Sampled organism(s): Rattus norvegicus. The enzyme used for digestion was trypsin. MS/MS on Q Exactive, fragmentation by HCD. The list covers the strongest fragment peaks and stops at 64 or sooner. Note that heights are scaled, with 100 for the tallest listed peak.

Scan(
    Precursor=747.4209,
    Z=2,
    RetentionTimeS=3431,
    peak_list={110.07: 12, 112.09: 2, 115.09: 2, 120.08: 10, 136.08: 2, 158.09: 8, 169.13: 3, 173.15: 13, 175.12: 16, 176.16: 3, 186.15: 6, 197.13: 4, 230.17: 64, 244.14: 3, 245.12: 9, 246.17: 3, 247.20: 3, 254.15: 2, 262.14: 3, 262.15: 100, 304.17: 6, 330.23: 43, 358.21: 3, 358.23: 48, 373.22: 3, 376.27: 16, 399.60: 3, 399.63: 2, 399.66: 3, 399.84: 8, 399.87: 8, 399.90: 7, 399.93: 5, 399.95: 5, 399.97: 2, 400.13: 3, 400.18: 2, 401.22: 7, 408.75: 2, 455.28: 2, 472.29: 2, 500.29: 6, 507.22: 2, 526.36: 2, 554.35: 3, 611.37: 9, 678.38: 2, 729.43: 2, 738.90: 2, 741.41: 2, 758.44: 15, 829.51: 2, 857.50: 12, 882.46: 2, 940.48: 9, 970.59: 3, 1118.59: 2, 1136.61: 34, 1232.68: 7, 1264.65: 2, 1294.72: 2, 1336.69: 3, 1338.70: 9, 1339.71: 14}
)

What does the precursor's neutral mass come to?
Neutral mass: 1492.827 Da; formula: (m/z − 1.00728) × 2.

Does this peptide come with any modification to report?
Yes. To report: a TMT 6/10/11-plex tag on the N-terminus.

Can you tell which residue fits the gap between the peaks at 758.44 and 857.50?
The separation is 99.06, consistent with valine (V) at residue mass 99.07.

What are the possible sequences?
(tmt)-QPVGFVIFDSR, 99%

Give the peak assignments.
175.12 (y1 +R) | 262.15 (y2 +S) | 940.48 (y8) | 1136.61 (y10 +PV) | 358.23 (b1 +(tmt)-Q) | 455.28 (b2 +P) | 554.35 (b3 +V) | 611.37 (b4 +G) | 758.44 (b5 +F) | 857.50 (b6 +V) | 970.59 (b7 +I) | 1232.68 (b9 +FD) | 158.09 (y1-NH3) | 244.14 (y2-H2O) | 245.12 (y2-NH3) | 507.22 (y4-NH3) | 1118.59 (y10-H2O) | 741.41 (b5-NH3) | 330.23 (a1) | 526.36 (a3) | 829.51 (a6) | 738.90 (precursor-NH3++) | 169.13 (int(PV-CO)) | 197.13 (int(PV)) | 254.15 (int(PVG)) | 304.17 (int(VGF)) | 401.22 (int(PVGF)) | 500.29 (int(PVGFV)) | 112.09 (imm(R-NH3)) | 120.08 (imm(F)) | 230.17 (tag ion)

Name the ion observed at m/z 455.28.
m/z 455.28 is labelled b2, which refers to the first 2 residues (QP), charge 1+.